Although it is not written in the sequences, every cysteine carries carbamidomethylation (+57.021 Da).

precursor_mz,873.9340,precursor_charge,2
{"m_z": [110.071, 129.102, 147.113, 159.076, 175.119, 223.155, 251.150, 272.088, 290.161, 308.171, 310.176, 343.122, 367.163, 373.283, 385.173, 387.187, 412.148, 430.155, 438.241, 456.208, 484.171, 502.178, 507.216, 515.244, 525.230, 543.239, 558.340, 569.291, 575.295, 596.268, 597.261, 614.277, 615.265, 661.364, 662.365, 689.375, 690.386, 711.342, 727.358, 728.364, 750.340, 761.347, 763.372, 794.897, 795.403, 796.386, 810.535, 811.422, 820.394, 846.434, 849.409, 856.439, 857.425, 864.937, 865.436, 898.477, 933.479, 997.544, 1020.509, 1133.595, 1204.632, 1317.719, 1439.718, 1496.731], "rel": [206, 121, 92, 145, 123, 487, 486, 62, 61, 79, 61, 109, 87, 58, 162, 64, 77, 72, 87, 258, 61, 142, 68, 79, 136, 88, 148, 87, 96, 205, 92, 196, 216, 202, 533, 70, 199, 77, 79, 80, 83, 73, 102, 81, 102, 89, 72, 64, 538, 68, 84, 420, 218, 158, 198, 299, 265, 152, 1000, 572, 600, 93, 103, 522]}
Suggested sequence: HIGPETDVPAGDIGVGGR
Match confidence: strong, 90%
PTMs: none; Molecular formula: C74H119N23O26; Monoisotopic mass: 1745.8697 Da; Matched intensity: 29%; Bonds covered: 6 of 17; Precursor neutral mass: 1745.853 Da; Stretches of unproven order: H1-I2, P4-D7, P9-D12, I13-G17
Annotation:
175.119  y_1
558.340  y_6
898.477  y_10
997.544  y_11
1439.718  y_15
1496.731  y_16
251.150  b_2
308.171  b_3
750.340  b_7
849.409  b_8
290.161  b_3-H2O
223.155  a_2
864.937  parent-H2O^2
865.436  parent-NH3^2
385.173  internal-GPET
110.071  immonium H

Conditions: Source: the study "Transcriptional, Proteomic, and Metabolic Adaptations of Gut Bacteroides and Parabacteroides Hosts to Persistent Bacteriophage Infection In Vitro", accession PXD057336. Protein cleavage by trypsin. Which instrument and fragmentation? Orbitrap Exploris 480 and HCD.